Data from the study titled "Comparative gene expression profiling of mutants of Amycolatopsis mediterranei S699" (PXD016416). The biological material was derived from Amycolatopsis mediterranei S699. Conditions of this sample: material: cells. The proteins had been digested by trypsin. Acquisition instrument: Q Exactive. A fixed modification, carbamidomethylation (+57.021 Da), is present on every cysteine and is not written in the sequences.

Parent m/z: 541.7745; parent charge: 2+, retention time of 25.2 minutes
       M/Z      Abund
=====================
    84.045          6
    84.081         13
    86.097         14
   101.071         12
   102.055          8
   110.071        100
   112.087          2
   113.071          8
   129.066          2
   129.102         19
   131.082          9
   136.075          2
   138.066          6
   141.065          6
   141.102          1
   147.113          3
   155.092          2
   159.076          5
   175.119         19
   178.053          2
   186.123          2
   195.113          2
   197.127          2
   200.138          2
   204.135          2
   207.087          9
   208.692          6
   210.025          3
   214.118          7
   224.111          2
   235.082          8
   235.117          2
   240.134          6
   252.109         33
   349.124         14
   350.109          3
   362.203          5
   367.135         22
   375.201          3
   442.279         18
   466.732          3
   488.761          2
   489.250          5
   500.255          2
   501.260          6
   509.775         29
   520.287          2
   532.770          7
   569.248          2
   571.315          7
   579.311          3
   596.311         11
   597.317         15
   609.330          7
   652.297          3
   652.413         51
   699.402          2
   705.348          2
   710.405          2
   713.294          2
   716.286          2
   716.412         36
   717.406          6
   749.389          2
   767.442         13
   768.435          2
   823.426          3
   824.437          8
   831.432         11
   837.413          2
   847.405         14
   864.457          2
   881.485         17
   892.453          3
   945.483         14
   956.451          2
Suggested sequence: HNDPVVM[Oxidation]VR
Certainty: high, 99%
Elemental formula: C45H75N15O14S
Error: +0.5 ppm
Explained intensity: 56%
Bonds covered: 5 of 8
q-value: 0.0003
Protein match: 4-hydroxy-3-methylbut-2-en-1-yl diphosphate synthase (flavodoxin) (ispG, A0A9R0U7D7)
Taxon: Amycolatopsis mediterranei
Precursor neutral mass: 1081.534 Da
Stretches of unproven order: P4-V5, V6-V8
Matched peaks: 110.071: H immonium; 112.087: R-NH3 immonium; 175.119: y1+; 224.111: a2+; 235.082: b2-NH3+; 252.109: b2+; 349.124: b3-H2O+; 350.109: b3-NH3+; 367.135: b3+; 509.775: precursor-CH4SO++; 520.287: y4+; 532.770: precursor-H2O++; 652.413: y6-CH4SO+; 716.412: y6+; 767.442: y7-CH4SO+; 831.432: y7+; 881.485: y8-CH4SO+; 945.483: y8+